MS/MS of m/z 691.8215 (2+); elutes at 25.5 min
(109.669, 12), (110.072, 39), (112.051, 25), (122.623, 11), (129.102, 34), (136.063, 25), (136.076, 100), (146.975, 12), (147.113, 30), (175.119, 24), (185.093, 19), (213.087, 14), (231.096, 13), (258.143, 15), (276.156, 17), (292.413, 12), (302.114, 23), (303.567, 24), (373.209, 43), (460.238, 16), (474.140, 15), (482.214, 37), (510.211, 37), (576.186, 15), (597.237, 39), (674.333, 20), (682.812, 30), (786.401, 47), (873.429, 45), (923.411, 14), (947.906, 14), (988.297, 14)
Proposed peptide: FN[Ammonia-loss]GAHSPTQSPEK
Posterior probability: 70%
Observed mass: 1381.628 Da
Marked peaks: 110.072 imm. H, 129.102 y1-H2O, 147.113 y1, 185.093 SP internal, 258.143 y2-H2O, 276.156 y2, 302.114 b3, 373.209 y3, 460.238 y4, 482.214 a5, 510.211 b5, 597.237 b6, 682.812 parent-H2O++, 786.401 y7, 873.429 y8

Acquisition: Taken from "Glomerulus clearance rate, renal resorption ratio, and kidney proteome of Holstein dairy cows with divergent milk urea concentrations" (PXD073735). The sample was sourced from Bos taurus. The sample: strain: German Holstein; material: kidney cortex and medulla; medium: total mixed ration, 15% crude protein. The protease used was trypsin. For these measurements the instrument was Q Exactive HF.